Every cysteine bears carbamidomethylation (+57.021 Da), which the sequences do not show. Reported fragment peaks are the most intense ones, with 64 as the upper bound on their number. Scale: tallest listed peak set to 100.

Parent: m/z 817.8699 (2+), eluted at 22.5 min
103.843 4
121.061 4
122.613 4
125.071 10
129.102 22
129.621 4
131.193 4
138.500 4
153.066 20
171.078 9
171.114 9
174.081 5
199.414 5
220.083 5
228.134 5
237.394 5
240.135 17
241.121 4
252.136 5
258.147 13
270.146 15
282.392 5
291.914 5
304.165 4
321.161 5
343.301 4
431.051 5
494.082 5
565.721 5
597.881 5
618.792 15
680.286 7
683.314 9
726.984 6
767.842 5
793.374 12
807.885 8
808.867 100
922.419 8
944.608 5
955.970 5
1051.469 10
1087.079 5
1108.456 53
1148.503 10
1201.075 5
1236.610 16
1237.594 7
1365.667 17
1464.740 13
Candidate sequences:
#1 (+42.01)-GAVEKGEELSCEER: 0.90
Calculated mass: 1633.7254 Da | Precursor error: -0.1 ppm | Share of listed intensity explained: 53% | Bonds covered: 7 of 13 | From protein: 14-3-3 protein sigma (SFN, P31947) | Position in protein: 28-41 | Organism: Homo sapiens | Order not shown by the fragments: G1-A2, G6-E7, E8-L9, S10-E12, E13-R14
Matched peaks: 304.165: y2; 680.286: y5; 922.419: y7; 1108.456: y9; 618.792: y10 2+; 683.314: y11 2+; 171.078: b2; 270.146: b3; 153.066: b2-H2O; 252.136: b3-H2O; 808.867: p-H2O 2+; 171.114: int AV; 240.135: int EK-H2O; 258.147: int EK

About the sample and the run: The analysed material came from Homo sapiens. The protein sample was treated with trypsin for digestion. Fragmented by HCD.